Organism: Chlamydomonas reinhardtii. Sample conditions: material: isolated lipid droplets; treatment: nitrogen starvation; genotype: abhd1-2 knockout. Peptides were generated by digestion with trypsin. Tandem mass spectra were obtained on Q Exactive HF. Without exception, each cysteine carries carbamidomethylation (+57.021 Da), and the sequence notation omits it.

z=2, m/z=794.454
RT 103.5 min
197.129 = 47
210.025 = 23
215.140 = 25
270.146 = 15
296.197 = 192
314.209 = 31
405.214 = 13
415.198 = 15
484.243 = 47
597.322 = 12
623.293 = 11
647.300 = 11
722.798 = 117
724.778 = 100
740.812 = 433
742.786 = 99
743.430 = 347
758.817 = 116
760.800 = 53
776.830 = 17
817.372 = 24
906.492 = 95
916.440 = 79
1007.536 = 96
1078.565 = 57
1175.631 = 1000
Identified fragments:
743.430 → y7
906.492 → y8 +Y
1007.536 → y9 +T
1078.565 → y10 +A
1175.631 → y11 +P
215.140 → b2 +IT
314.209 → b3 +V
197.129 → b2-H2O
296.197 → b3-H2O
270.146 → internal PAT
484.243 → internal PASEV
597.322 → internal PASEVL
Plausible peptides:
- ITVVPATYPASEVLK, probability 99%
PTMs: none | Elemental formula: C74H122N16O22 | Protein: Carbamoyl phosphate synthase arginine-specific small chain (CHLRE_06g308500v5, A8IMN5) | Residues: 294-308 | Observed mass: 1586.893 Da